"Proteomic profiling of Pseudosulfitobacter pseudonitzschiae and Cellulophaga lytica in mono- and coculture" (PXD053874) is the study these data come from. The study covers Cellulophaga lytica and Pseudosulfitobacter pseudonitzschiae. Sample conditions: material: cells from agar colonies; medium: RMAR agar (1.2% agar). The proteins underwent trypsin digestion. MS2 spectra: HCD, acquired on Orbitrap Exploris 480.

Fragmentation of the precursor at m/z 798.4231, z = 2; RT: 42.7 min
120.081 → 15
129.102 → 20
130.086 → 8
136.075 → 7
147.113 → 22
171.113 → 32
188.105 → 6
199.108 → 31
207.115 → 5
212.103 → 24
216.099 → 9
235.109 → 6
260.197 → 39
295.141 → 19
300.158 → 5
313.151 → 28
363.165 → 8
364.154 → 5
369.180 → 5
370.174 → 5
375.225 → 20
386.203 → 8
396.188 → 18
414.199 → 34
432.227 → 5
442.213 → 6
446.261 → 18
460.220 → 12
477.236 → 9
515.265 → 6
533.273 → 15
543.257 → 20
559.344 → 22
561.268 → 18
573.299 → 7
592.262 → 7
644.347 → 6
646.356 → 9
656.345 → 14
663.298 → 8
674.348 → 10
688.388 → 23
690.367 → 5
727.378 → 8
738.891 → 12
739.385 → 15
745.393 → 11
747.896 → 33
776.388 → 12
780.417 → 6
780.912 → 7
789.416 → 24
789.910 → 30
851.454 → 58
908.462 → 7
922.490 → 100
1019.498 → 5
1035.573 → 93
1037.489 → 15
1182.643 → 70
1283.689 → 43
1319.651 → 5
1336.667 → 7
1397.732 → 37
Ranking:
- TPNTFLAYELADLK (confidence 99%)
Molecular formula: C74H114N16O23
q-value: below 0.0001
Protein: Tetratricopeptide repeat protein (Celly_1571, F0R9R3)
Organism: Cellulophaga lytica
Neutral mass: 1594.832 Da
Peak annotations: y8 922.490, y9 1035.573, y10 1182.643, y7 851.454, y11 1283.689, y2 260.197, y12 1397.732, b4 414.199, y13 2+ 747.896, a2 171.113, b2 199.108, p-NH3 2+ 789.910, b3 313.151, int(PN) 212.103, p-H2O 2+ 789.416, y6 688.388, y5 559.344, y1 147.113, b5-H2O 543.257, y1-H2O 129.102, y3 375.225, b3-H2O 295.141, b4-H2O 396.188, y4 446.261, b5 561.268, a5 533.273, b9 1037.489, immonium F 120.081, y13-NH3 2+ 739.385, b6-H2O 656.345, int(PNTF) 460.220, y13-H2O 2+ 738.891, b7 745.393, b6 674.348, a6 646.356, int(LAYE) 477.236, int(NT) 216.099, b7-H2O 727.378, a4 386.203, y1-NH3 130.086, int(NTF) 363.165, immonium Y 136.075, int(NT-CO) 188.105, int(AY) 235.109, int(AYE) 364.154, int(LAD) 300.158, y12-H2O 2+ 690.367, int(AY-CO) 207.115